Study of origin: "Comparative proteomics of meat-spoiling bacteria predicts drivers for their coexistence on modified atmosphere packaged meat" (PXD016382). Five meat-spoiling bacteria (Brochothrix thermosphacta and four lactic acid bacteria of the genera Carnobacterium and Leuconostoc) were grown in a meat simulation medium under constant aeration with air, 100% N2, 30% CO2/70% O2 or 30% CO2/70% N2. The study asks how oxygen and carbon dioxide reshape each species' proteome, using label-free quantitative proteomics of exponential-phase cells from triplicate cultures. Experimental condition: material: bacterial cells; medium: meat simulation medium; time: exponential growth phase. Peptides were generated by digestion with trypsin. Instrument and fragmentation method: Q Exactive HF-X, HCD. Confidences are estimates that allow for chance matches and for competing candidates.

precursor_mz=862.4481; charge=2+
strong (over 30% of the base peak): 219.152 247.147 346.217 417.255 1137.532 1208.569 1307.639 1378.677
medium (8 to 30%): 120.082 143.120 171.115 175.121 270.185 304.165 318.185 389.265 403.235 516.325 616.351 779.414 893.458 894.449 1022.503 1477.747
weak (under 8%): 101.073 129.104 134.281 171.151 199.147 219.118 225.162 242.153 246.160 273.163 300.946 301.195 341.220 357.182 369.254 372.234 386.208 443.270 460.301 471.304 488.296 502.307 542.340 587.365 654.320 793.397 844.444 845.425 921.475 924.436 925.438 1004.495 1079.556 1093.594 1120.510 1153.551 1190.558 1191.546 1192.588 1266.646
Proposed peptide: FVVAVADENYNVVER
Conf.: 99%
Modifications: none
Formula: C77H118N20O25
Calculated mass: 1722.8577 Da
Intensity explained: 85%
Cleavages seen: 13 of 14
Measured neutral mass: 1722.882 Da
Annotation: 175.121 y1 +R; 304.165 y2 +E; 403.235 y3 +V; 502.307 y4 +V; 616.351 y5 +N; 779.414 y6 +Y; 893.458 y7 +N; 1022.503 y8 +E; 1137.532 y9 +D; 1208.569 y10 +A; 1307.639 y11 +V; 654.320 y11++; 1378.677 y12 +A; 1477.747 y13 +V; 247.147 b2 +FV; 346.217 b3 +V; 417.255 b4 +A; 516.325 b5 +V; 587.365 b6 +A; 386.208 y3-NH3; 1004.495 y8-H2O; 1120.510 y9-NH3; 1190.558 y10-H2O; 1191.546 y10-NH3; 219.152 a2; 143.120 internal VA-CO; 171.115 internal VA; 171.151 internal VV-CO; 199.147 internal VV; 242.153 internal AVA; 270.185 internal VVA; 341.220 internal VAVA; 357.182 internal AVAD; 369.254 internal VVAV; 120.082 imm F